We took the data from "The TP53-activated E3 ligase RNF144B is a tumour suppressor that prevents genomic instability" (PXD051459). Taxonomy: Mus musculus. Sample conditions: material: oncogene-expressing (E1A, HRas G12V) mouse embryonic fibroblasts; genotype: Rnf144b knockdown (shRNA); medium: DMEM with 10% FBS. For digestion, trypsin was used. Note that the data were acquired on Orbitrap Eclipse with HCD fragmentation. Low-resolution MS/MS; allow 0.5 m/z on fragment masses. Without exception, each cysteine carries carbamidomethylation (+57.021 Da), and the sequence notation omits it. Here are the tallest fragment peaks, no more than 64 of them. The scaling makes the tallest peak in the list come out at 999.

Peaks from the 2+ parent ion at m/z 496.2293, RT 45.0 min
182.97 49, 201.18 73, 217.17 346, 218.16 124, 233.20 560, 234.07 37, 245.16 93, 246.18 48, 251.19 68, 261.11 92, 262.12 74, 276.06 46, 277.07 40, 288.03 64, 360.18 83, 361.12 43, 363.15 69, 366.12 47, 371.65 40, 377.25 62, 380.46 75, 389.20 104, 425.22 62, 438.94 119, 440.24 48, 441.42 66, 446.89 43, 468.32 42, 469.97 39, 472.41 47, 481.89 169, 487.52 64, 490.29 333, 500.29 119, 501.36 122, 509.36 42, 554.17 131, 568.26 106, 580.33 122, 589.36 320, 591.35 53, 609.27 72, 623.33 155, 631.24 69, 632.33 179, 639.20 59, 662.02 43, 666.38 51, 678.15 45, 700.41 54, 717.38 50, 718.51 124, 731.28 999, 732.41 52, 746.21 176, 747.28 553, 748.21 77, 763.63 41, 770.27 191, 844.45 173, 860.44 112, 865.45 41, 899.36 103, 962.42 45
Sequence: MEQELDAR
Posterior probability: 85%
Other candidates: nothing close
Modifications: none
Precursor error: +0.0 ppm
Explained intensity: 30%
Cleavages seen: 5 of 7
Organism: Mus musculus
Order not fixed by the main ion series: E4-L5, A7-R8
Labelled peaks:
- y6, 731.28
- a2, 233.20
- b6, 746.21
- b4-H2O, 500.29
- y7, 860.44
- b3, 389.20
- b2, 261.11
- b5, 631.24
- y6 isotope, 732.41
- y2, 246.18